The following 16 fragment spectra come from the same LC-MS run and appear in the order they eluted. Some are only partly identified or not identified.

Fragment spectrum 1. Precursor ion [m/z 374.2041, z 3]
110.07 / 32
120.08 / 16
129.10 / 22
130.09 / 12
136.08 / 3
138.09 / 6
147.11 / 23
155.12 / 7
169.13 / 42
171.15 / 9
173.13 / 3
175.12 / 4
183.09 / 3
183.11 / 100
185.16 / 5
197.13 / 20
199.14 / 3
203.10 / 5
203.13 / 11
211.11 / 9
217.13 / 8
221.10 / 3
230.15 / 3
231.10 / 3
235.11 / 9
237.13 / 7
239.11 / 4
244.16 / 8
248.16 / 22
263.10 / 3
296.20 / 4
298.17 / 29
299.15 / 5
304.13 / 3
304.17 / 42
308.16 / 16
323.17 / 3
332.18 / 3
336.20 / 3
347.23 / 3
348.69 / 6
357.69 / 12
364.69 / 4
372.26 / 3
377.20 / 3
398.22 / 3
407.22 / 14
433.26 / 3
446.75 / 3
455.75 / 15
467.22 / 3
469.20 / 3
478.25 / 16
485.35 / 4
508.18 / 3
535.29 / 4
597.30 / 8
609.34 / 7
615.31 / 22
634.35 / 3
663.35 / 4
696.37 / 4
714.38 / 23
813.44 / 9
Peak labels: y1 at 147.11, y2 at 248.16, y3 at 377.20, y4 at 478.25, y5 at 615.31, y6 at 714.38, y6^2+ at 357.69, y7 at 813.44, y8^2+ at 455.75, y8^3+ at 304.17, b2 at 211.11, b3 at 308.16, b4 at 407.22, y1-H2O at 129.10, y1-NH3 at 130.09, y2-H2O at 230.15, y5-H2O at 597.30, y5-H2O^2+ at 299.15, y6-H2O at 696.37, y6-H2O^2+ at 348.69, y7-H2O^2+ at 398.22, y8-H2O^2+ at 446.75, a2 at 183.11, int. VP-CO at 169.13, int. VV-CO at 171.15, int. VP at 197.13, int. VV at 199.14, int. TE-CO at 203.10, int. HT-H2O at 221.10, int. TE at 231.10, int. VH at 237.13, int. HT at 239.11, int. VPV at 296.20, int. VVH at 336.20, int. PVVH at 433.26, int. VHTE at 467.22, int. HTET at 469.20, int. PVVHTE at 663.35, imm H at 110.07
Sequence: (-18.01)-EVPVVHTETK
Confidence: 0.75
Runners-up: another sequence or form (0.25)

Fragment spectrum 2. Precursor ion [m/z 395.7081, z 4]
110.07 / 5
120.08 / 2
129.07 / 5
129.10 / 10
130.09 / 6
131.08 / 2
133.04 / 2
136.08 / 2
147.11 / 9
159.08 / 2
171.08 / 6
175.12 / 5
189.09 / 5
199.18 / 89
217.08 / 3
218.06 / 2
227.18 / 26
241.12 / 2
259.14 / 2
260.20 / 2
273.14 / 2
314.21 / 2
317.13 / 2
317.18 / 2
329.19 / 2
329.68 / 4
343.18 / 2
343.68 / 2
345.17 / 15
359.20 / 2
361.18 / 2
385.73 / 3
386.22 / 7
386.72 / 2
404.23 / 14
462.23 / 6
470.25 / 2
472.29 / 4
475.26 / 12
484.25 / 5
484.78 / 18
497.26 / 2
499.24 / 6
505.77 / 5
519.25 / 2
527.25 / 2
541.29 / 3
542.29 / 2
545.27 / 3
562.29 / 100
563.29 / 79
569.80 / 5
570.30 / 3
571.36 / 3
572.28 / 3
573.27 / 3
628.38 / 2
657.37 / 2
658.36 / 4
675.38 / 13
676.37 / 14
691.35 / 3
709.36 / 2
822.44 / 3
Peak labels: y1 at 147.11, y2 at 260.20, y9^2+ at 470.25, y10^2+ at 505.77, y11^2+ at 541.29, y12^2+ at 569.80, b3 at 345.17, b5 at 499.24, y1-H2O at 129.10, y1-NH3 at 130.09, y10-NH3^2+ at 497.26, b5-H2O^2+ at 241.12, a3 at 317.18
Sequence: RMGPGAAS(-18.01)GGERPNLK
Confidence: 0.20
Runners-up: RMGPGAASGGE(-18.01)RPNLK (0.15); another sequence or form (0.65)

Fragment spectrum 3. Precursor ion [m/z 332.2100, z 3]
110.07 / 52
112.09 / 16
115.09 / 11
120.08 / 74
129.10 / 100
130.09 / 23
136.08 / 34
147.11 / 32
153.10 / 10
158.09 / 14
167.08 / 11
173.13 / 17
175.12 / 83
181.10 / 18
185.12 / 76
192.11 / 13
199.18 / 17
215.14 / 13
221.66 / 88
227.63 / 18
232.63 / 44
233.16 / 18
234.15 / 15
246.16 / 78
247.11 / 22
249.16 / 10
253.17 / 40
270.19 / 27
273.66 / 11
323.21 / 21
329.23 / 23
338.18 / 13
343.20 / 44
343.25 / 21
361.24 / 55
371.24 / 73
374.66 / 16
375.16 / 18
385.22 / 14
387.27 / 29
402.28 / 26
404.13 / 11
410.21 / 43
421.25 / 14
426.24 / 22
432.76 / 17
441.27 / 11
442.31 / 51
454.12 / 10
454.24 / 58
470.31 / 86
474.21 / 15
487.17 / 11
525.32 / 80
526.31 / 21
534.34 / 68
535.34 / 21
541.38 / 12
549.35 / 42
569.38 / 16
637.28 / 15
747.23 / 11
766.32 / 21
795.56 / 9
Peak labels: y1 at 175.12, y2 at 246.16, y4 at 426.24, y5 at 525.32, y8^2+ at 441.27, b2 at 270.19, b3 at 371.24, b4 at 470.31, b5 at 569.38, y1-NH3 at 158.09, y8-NH3^2+ at 432.76, b2-NH3 at 253.17, a3 at 343.25, a4 at 442.31, a5 at 541.38, imm R-NH3 at 112.09
Sequence: LRTVVT(-18.01)PAR
Confidence: 0.85
Runners-up: another sequence or form (0.15)
Chemical formula: C44H79N15O11
Protein: Acyl-protein thioesterase 2 (Lypla2, Q9WTL7)

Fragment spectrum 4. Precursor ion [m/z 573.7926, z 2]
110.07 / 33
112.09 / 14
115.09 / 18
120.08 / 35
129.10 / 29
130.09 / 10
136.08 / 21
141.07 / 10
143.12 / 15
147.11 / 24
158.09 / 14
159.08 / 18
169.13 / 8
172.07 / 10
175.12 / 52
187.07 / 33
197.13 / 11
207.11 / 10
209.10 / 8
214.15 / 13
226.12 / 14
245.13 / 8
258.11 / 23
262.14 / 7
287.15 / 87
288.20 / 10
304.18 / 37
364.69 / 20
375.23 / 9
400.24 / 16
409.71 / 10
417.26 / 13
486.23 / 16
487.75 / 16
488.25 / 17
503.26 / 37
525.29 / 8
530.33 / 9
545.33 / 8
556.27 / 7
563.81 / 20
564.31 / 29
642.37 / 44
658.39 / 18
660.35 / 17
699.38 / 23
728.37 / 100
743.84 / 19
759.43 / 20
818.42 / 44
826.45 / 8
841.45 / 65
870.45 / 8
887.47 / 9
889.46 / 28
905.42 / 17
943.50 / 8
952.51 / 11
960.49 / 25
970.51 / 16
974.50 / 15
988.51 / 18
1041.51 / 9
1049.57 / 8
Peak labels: y1 at 147.11, y2 at 262.14, y3 at 375.23, y5 at 545.33, y6 at 660.35, y7 at 759.43, y8 at 887.47, y9 at 974.50, b2 at 172.07, b5 at 486.23, y1-H2O at 129.10, y1-NH3 at 130.09, y8-NH3 at 870.45
Sequence: NGSQVDAVLDK with an M+1 precursor
Confidence: 0.90
Chemical formula: C47H80N14O19
Protein: Intermembrane lipid transfer protein VPS13C (Vps13c, Q8BX70)

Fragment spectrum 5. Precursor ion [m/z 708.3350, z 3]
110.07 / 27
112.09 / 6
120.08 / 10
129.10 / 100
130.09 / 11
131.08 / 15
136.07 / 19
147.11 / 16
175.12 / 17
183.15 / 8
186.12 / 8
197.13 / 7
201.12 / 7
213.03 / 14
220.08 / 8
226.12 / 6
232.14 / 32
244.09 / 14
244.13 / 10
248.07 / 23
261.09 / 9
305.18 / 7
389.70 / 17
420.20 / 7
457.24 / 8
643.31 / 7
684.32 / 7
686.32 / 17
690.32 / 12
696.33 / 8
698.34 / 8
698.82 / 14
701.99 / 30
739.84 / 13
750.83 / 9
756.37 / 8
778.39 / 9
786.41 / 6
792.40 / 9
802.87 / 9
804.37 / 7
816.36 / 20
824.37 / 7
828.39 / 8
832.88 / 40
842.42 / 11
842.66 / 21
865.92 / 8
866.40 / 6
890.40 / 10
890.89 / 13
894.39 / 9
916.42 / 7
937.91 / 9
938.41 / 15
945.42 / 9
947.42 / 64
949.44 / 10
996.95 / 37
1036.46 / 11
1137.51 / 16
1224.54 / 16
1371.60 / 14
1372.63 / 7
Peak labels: y1 at 175.12, y2 at 232.14, y6 at 778.39, y6^2+ at 389.70, y11^2+ at 739.84, y12^2+ at 804.37, y13^2+ at 832.88, y14^2+ at 890.40, y15^2+ at 947.42, y16^2+ at 996.95, b4 at 457.24, b6 at 643.31, b15^2+ at 945.42, y13-NH3^2+ at 824.37, y15-H2O^2+ at 938.41, precursor-NH3^3+ at 701.99, imm H at 110.07, imm R-NH3 at 112.09, imm F at 120.08, imm Y at 136.07
Sequence: KVNDGEWYHVDFQRDGR with an M+2 precursor
Confidence: 0.99
Chemical formula: C93H133N29O29

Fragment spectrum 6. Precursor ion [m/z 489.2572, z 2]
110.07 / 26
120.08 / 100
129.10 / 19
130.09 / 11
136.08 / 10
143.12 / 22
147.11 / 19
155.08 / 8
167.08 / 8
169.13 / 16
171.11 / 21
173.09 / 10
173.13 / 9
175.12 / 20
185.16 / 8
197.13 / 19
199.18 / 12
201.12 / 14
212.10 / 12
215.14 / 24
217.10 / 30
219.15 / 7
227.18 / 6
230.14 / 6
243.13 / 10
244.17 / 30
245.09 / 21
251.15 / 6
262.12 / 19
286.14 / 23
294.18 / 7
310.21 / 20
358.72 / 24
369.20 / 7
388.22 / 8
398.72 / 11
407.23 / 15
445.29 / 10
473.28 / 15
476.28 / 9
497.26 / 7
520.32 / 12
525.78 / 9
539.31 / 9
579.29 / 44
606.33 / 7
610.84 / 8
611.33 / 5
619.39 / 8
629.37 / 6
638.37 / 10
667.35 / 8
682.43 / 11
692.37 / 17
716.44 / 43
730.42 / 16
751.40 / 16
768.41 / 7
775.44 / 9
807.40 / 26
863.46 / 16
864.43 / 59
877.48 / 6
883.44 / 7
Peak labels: y1 at 175.12, y4 at 476.28, y5 at 579.29, y6 at 692.37, y7 at 807.40, y8 at 864.43, b2 at 171.11, b3 at 286.14, a2 at 143.12
Sequence: LGDICTSLR
Confidence: 0.99
Chemical formula: C40H72N12O14S

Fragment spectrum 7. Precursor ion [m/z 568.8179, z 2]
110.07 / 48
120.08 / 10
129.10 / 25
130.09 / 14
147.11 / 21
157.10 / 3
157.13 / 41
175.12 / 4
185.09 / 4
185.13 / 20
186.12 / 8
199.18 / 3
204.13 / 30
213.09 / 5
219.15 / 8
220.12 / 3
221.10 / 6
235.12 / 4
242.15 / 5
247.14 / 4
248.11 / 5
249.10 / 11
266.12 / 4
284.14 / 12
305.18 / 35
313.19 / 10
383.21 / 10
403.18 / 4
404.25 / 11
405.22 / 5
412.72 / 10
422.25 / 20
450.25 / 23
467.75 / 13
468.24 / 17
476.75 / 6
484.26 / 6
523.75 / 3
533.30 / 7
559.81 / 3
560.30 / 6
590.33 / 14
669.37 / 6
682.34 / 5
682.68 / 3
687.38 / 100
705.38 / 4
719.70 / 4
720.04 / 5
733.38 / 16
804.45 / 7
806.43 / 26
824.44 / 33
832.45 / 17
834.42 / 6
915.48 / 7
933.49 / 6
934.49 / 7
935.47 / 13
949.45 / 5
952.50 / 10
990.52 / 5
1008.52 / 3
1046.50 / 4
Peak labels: y1 at 147.11, y2 at 204.13, y3 at 305.18, y4 at 404.25, y5 at 590.33, y6 at 687.38, y7 at 824.44, y7^2+ at 412.72, y8 at 952.50, y8^2+ at 476.75, y9^2+ at 533.30, b2 at 185.13, b3 at 313.19, b4 at 450.25, b6 at 733.38, b7 at 832.45, b8 at 933.49, b9 at 990.52, y1-H2O at 129.10, y1-NH3 at 130.09, y2-H2O at 186.12, y6-H2O at 669.37, y7-H2O at 806.43, y8-H2O at 934.49, y8-NH3 at 935.47, y8-H2O^2+ at 467.75, y8-NH3^2+ at 468.24, b8-H2O at 915.48, a2 at 157.13, a4 at 422.25, a6 at 705.38, a7 at 804.45, precursor-H2O^2+ at 559.81, precursor-NH3^2+ at 560.30, int. HP at 235.12, int. LQ at 242.15, int. QH at 266.12, int. PW at 284.14, int. PWV at 383.21, int. PWVT at 484.26, imm H at 110.07
Sequence: ALQHPWVTGK
Confidence: 0.90
Chemical formula: C53H81N15O13

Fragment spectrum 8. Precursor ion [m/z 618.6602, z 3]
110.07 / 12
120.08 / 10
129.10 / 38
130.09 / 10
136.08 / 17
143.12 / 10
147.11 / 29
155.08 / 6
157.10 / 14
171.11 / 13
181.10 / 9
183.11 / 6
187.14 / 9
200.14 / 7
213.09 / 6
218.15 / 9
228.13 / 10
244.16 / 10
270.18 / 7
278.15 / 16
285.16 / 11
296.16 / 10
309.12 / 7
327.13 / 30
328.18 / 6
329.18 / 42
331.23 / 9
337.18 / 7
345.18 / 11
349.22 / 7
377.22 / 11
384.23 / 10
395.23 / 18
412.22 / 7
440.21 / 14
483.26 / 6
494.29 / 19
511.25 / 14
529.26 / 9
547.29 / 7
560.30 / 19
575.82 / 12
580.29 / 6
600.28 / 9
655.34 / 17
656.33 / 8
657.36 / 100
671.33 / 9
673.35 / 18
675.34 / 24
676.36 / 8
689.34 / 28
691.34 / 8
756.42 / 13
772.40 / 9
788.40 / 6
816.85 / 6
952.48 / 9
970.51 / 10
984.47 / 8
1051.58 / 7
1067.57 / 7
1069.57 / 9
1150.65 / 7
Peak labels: y1 at 147.11, y2 at 218.15, y3 at 331.23, y6 at 560.30, y7 at 657.36, y7^2+ at 329.18, y8 at 788.40, b2 at 157.10, b3 at 270.18, b4 at 384.23, b9^2+ at 483.26, b13^2+ at 675.34, y1-NH3 at 130.09, y2-H2O at 200.14, y10-H2O at 970.51, y11-H2O at 1067.57, a2 at 129.10, int. GIN at 285.16, int. PGGD at 327.13, int. PGGDL at 440.21, int. PGGDLA at 511.25
Sequence: VGINNRP(+15.99)PTVMPGGDLAK with an M+2 precursor
Confidence: 0.40
Runners-up: VGINNRPP(+15.99)TVMPGGDLAK with an M+2 precursor (0.30); VGINN(+0.98)RPPTVM(+15.99)PGGDLAK with an M+1 precursor (0.10); VGIN(+0.98)NRPPTVM(+15.99)PGGDLAK with an M+1 precursor (0.05); another sequence or form (0.15)
Protein: Tubulin alpha chain-like 3 (TUBAL3, A6NHL2)

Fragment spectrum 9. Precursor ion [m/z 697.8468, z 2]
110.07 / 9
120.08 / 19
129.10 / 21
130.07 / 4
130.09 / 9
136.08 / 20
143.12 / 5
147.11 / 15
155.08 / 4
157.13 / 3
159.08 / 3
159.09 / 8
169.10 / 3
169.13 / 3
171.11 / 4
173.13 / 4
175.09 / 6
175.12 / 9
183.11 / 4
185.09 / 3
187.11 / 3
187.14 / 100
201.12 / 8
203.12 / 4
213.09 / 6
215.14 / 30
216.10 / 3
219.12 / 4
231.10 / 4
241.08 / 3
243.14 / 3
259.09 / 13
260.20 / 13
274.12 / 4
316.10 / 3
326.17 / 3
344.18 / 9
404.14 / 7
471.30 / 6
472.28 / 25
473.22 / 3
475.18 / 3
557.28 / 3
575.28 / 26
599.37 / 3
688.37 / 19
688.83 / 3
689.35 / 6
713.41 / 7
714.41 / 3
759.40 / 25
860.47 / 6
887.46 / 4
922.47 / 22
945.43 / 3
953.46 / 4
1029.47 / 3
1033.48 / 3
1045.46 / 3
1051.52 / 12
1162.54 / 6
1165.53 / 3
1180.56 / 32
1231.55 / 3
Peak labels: y1 at 147.11, y2 at 260.20, y4 at 472.28, y5 at 575.28, y6 at 688.37, y7 at 759.40, y8 at 922.47, y9 at 1051.52, y10 at 1180.56, b2 at 215.14, b3 at 344.18, y1-H2O at 129.10, y1-NH3 at 130.09, y5-H2O at 557.28, y10-H2O at 1162.54, b3-H2O at 326.17, a2 at 187.14, int. PD-CO at 185.09, int. PD at 213.09, int. EE-CO at 231.10, int. EE-H2O at 241.08, int. IE at 243.14, int. EE at 259.09, int. CPD at 316.10, imm Y at 136.08
Sequence: TIEEYAICPDLK
Confidence: 0.99
Chemical formula: C62H99N13O21S
Protein: Phosphoglucomutase-1 (Pgm1, Q9D0F9)

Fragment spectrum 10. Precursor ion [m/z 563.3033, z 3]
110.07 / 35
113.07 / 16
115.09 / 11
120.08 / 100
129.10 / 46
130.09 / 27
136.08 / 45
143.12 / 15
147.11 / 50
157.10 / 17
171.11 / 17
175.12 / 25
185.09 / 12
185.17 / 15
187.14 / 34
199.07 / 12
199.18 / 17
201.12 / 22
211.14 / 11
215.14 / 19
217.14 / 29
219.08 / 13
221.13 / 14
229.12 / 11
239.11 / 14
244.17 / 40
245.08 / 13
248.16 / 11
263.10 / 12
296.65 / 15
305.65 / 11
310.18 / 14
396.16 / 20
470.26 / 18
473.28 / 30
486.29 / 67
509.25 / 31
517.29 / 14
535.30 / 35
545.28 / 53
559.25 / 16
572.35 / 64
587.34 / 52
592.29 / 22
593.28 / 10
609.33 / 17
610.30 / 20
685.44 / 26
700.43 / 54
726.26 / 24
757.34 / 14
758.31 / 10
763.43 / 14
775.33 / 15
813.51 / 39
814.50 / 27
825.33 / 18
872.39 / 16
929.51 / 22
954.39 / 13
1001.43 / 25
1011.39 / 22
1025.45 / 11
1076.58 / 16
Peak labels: y1 at 147.11, y4 at 486.29, y5 at 587.34, y6 at 700.43, y7 at 813.51, b5 at 559.25, b7 at 775.33, y1-H2O at 129.10, y1-NH3 at 130.09, a2 at 217.14
Sequence: MIENASEVLITPLEK with an M+1 precursor
Confidence: 0.99
Chemical formula: C74H127N17O25S

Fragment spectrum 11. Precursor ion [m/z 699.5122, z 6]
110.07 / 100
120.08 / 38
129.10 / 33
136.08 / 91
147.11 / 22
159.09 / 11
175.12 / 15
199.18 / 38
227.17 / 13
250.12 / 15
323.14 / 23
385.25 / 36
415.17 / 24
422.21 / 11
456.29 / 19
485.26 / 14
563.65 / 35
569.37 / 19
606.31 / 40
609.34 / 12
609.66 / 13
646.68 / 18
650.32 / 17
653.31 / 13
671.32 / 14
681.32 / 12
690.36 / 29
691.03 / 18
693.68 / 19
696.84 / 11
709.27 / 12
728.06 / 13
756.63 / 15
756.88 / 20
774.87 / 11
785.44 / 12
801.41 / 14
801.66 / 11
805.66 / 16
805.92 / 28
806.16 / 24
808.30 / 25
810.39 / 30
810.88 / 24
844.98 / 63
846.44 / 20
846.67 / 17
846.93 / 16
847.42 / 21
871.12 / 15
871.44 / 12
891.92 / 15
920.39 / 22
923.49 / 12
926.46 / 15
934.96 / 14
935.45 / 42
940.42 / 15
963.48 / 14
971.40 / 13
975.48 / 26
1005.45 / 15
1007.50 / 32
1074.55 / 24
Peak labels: y1 at 175.12, y3 at 385.25, y4 at 456.29, y5 at 569.37, y7 at 785.44, y15^2+ at 844.98, y15^3+ at 563.65, y16^3+ at 609.34, y18^3+ at 690.36, y19^3+ at 728.06, b3 at 415.17, b5 at 709.27, b7 at 971.40, b14^2+ at 940.42, a2 at 250.12, imm H at 110.07, imm F at 120.08, imm Y at 136.08, imm W at 159.09
Sequence: NYHMYVYPVHWQFNELDQHPADRILTHSELAPLR with an M+2 precursor
Confidence: 0.60
Runners-up: NYHMYVYPVHWQFN(+0.98)ELDQHPADRILTHSELAPLR with an M+1 precursor (0.20); NYHMYVYPVHWQFNELDQ(+0.98)HPADRILTHSELAPLR with an M+1 precursor (0.05); another sequence or form (0.15)
Protein: SPARC-like protein 1 (Sparcl1, P70663)

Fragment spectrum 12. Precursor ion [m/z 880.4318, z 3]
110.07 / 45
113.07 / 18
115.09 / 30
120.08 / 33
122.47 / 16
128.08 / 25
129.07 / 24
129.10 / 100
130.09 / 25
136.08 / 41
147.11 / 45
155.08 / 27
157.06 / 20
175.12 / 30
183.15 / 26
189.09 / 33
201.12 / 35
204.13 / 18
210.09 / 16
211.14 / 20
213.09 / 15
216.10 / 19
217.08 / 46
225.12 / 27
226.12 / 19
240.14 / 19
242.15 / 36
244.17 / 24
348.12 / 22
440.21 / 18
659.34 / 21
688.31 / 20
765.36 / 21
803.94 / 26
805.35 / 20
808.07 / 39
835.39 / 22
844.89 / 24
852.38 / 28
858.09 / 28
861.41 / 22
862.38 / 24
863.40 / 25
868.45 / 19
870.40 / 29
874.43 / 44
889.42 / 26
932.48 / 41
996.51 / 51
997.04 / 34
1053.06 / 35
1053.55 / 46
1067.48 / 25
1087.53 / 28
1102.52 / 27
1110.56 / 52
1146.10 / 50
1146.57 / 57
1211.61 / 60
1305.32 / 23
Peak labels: y1 at 175.12, y13^2+ at 803.94, y14^2+ at 868.45, y15^2+ at 932.48, y16^2+ at 996.51, y17^2+ at 1053.06, y18^2+ at 1110.56, y19^2+ at 1146.10, y20^2+ at 1211.61, y20^3+ at 808.07, b2 at 217.08, b3 at 348.12, a2 at 189.09, precursor-NH3^3+ at 874.43, imm H at 110.07
Sequence: SEMADLQQEHQREIEGLLENIR with an M+1 precursor
Confidence: 0.90
Chemical formula: C109H180N34O40S

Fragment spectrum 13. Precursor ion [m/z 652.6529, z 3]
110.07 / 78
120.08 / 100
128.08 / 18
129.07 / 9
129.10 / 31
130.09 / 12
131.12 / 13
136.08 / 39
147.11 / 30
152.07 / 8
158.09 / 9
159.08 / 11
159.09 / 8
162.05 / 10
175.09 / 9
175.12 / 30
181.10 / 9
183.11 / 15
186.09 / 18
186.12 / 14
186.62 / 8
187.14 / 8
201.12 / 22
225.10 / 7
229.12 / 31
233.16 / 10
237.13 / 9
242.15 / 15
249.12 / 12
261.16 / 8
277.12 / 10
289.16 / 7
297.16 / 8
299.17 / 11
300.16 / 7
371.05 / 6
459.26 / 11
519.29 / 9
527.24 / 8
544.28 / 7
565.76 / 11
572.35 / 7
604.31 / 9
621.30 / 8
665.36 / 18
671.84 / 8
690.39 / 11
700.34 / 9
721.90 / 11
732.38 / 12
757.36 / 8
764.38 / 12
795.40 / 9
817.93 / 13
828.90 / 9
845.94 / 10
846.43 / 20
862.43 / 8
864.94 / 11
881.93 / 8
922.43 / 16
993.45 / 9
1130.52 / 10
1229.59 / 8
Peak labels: y1 at 175.12, y3 at 289.16, y5 at 604.31, y6 at 732.38, y8 at 846.43, y9 at 993.45, y10 at 1130.52, y10^2+ at 565.76, y11 at 1229.59, y12^2+ at 671.84, y14^2+ at 764.38, y15^2+ at 828.90, b2 at 229.12, b3 at 300.16, y1-NH3 at 158.09, a2 at 201.12, int. NAI at 299.17, imm H at 110.07, imm W at 159.09
Sequence: LDAENAIVHM(+15.99)GGQW(+15.99)LGGR
Confidence: 0.70
Runners-up: another sequence or form (0.30)

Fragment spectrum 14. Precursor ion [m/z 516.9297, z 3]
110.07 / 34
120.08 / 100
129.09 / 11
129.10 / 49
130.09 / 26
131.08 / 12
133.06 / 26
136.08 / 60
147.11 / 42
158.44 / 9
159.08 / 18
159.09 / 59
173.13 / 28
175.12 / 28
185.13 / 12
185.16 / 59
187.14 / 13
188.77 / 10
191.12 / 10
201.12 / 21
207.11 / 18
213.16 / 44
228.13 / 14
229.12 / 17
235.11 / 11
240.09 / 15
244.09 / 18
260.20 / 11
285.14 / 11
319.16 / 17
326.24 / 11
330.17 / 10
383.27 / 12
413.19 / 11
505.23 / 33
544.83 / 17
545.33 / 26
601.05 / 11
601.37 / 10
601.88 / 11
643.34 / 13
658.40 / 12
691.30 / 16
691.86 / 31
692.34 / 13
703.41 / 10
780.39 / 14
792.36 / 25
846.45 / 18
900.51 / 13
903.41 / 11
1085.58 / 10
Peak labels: y1 at 147.11, y3 at 319.16, y5 at 505.23, y7 at 792.36, b2 at 213.16, b3 at 326.24, y1-H2O at 129.10, y1-NH3 at 130.09, a2 at 185.16, int. ADG at 244.09, imm W at 159.09
Sequence: IVLVAMETWADGDK with an M+1 precursor
Confidence: 0.99
Chemical formula: C69H110N16O22S

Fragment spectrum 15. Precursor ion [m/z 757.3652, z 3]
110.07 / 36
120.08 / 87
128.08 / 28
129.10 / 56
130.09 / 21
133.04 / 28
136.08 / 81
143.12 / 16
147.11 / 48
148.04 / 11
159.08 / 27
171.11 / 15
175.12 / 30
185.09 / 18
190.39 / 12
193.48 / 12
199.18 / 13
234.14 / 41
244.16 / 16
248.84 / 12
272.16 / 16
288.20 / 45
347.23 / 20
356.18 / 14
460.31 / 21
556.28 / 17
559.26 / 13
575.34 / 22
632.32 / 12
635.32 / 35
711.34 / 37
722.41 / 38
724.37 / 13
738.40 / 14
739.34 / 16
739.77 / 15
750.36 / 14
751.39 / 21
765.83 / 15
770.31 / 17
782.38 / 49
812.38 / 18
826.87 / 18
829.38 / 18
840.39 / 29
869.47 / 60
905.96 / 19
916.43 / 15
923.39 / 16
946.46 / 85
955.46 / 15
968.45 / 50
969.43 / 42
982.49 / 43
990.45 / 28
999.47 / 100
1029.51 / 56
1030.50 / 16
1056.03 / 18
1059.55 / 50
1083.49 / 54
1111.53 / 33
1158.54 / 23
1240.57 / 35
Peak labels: y1 at 147.11, y2 at 234.14, y3 at 347.23, y4 at 460.31, y5 at 575.34, y6 at 722.41, y7 at 869.47, y8 at 1029.51, y9 at 1158.54, y17^2+ at 999.47, y18^2+ at 1056.03, b2 at 159.08, b3 at 272.16, b10 at 982.49, b11 at 1111.53, b11^2+ at 556.28, b12 at 1240.57, y1-H2O at 129.10, y1-NH3 at 130.09, y17-H2O^2+ at 990.45, b14-NH3^2+ at 765.83, a3 at 244.16, int. GI-CO at 143.12, int. GI at 171.11, int. PS at 185.09, imm F at 120.08, imm C(cam) at 133.04
Sequence: TGIPRAPSSDEEC(+57.02)FFDLLSK with an M+1 precursor
Confidence: 0.99
Chemical formula: C99H153N25O34S
Protein: G-protein-signaling modulator 1 (Gpsm1, Q6IR34)

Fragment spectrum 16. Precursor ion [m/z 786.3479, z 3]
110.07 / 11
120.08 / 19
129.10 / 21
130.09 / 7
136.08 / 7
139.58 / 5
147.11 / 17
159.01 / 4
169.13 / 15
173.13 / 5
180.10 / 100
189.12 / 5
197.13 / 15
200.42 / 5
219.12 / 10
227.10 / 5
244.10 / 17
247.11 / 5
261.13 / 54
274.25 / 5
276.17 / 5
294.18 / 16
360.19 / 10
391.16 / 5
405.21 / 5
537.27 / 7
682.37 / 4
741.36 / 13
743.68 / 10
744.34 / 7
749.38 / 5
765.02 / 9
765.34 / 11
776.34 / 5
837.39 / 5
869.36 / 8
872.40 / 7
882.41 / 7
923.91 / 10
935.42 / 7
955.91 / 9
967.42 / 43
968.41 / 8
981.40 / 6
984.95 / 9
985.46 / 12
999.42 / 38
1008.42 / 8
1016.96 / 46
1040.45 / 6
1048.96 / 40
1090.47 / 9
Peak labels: y1 at 147.11, y2 at 294.18, y4 at 537.27, y6 at 741.36, y7 at 872.40, y13^2+ at 776.34, y16^2+ at 955.91, y17^2+ at 999.42, y18^2+ at 1048.96, b2 at 261.13, b3 at 360.19, y1-H2O at 129.10, y1-NH3 at 130.09, y2-H2O at 276.17, y3-H2O at 405.21, y18-NH3^2+ at 1040.45, b2-CH4SO at 197.13, int. FNE at 391.16, imm F at 120.08
Sequence: LM(+15.99)VSMLDRDM(+31.99)SGTMGFNEFK
Confidence: 0.30
Runners-up: another sequence or form (0.70)

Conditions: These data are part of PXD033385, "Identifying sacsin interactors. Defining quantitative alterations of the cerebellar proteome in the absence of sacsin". The study's record names Homo sapiens and Mus musculus. Proteolytic enzyme: trypsin. Fragmentation method: HCD.